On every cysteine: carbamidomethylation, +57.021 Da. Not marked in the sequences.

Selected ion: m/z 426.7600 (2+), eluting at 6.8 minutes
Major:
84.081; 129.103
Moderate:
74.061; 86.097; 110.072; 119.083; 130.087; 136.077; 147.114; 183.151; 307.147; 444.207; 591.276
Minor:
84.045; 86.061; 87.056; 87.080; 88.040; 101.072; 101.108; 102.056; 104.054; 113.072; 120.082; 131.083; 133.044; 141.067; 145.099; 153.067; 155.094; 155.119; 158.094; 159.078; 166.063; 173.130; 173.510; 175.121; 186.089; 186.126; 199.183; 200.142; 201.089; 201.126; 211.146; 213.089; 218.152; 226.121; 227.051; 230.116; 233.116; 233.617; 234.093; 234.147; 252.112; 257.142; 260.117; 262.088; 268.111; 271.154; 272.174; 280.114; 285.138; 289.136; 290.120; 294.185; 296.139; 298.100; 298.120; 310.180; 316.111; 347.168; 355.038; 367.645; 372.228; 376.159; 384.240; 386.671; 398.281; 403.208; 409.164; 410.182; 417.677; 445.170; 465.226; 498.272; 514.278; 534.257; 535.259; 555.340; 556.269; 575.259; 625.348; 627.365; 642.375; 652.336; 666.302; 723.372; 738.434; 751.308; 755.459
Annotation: 147.114 y1, 372.228 y3, 642.375 y5, 755.459 y6, 211.146 b2, 129.103 y1-H2O, 130.087 y1-NH3, 625.348 y5-NH3, 738.434 y6-NH3, 183.151 a2, 84.045 imm(Q-NH3), 84.081 imm(K-NH3), 86.097 imm(L/I), 87.056 imm(N), 101.072 imm(Q), 101.108 imm(K)
Hits:
* PLNRPQK (confidence 0.90)
PTMs: none | Formula: C37H65N13O10 | Theoretical neutral mass: 851.4977 Da | Error: +9.0 ppm | Bond coverage: 4 of 6 | Protein's organism: Saccharomyces cerevisiae | Precursor neutral mass: 851.505 Da

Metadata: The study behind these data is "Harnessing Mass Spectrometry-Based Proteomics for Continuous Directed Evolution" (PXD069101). The sample was prepared from Saccharomyces cerevisiae. Sample conditions: method: nano C18 LC, Orbitrap Fusion DDA, label-free. Enzyme: trypsin. Fragmented by HCD.